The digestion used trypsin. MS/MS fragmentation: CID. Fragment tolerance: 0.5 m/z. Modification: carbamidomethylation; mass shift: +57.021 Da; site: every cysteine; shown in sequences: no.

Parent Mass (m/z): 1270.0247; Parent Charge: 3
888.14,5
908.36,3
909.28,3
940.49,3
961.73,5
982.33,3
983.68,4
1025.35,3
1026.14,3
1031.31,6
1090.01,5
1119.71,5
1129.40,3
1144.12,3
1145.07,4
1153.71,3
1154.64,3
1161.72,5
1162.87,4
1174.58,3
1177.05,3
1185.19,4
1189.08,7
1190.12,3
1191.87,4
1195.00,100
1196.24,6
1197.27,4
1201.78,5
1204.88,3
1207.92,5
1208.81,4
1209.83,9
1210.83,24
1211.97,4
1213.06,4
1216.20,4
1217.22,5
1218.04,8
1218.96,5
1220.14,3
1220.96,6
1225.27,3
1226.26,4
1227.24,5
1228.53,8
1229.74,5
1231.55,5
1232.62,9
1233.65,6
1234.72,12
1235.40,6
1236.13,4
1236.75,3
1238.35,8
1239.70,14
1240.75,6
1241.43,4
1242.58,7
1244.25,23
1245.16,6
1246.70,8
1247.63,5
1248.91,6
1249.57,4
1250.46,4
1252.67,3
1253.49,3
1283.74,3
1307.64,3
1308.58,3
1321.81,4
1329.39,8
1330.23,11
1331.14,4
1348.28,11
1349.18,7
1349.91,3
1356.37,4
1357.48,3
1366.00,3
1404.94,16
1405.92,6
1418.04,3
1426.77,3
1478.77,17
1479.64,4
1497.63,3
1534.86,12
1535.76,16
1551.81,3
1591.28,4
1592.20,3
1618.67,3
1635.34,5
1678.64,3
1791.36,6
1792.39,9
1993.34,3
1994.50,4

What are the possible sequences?
ILPESSILFLCDLQEKFRPSIAYFPQIVSVAAR
Match confidence: 99%

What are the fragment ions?
y9 940.49 | y31(3+) 1195.00 | y21(2+) 1210.83 | y32(3+) or y11-H2O 1232.62 | b21(2+) 1244.25 | y12 1321.81 | y23(2+) 1348.28 | y24(2+) 1404.94 | y25(2+) 1478.77 | y26(2+) 1534.86

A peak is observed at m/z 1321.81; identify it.
m/z 1321.81, ion y12, the last 12 residues (AYFPQIVSVAAR), charge 1+.

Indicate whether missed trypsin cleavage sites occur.
Total missed: 1 (after K16).

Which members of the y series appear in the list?
y9, y12, y21, y23, y24, y25, y26 and y31.